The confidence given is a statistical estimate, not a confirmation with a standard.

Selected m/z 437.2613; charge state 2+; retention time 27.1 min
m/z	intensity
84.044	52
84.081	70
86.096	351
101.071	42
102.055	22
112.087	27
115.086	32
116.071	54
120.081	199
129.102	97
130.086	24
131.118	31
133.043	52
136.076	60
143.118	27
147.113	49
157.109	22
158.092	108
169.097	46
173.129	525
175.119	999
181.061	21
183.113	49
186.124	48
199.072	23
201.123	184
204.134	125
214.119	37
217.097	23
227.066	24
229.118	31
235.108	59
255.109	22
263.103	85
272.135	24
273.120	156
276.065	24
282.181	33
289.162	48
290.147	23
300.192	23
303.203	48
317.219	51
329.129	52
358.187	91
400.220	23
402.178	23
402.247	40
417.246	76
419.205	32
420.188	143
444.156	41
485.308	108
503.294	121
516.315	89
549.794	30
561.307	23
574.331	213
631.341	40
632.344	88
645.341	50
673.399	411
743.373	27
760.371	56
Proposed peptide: TVVATLGGR (confidence 99%)
Modifications: none
Calculated monoisotopic mass: 872.5080 Da
Error: +0.1 ppm
Bonds covered: 6 of 8
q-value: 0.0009
Precursor neutral mass: 872.508 Da
Order taken from the database: T1-V2
Annotation: L/I immonium = 86.096; R-NH3 immonium = 112.087; y1-H2O = 157.109; y1-NH3 = 158.092; a2 = 173.129; y1 = 175.119; b2-H2O = 183.113; b2 = 201.123; y3-NH3 = 272.135; b3-H2O = 282.181; y3 = 289.162; b3 = 300.192; y4 = 402.247; y5 = 503.294; y6 = 574.331; y7 = 673.399
Apparently also in the isolation window: LDC(+57.02)PAIGK/2 at m/z 437.23, with y1 = 147.113; y2 = 204.134; b2 = 229.118; y3 = 317.219; y5 = 485.308; y6 = 645.341; y7 = 760.371

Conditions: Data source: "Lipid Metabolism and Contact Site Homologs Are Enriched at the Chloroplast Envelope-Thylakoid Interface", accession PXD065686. The sample material stems from Lathyrus oleraceus. Sample details: material: chloroplast membrane fraction; extract: sucrose gradient membrane fraction, in-gel tryptic digest. Cleaved with trypsin. Note that the instrument was Orbitrap Eclipse.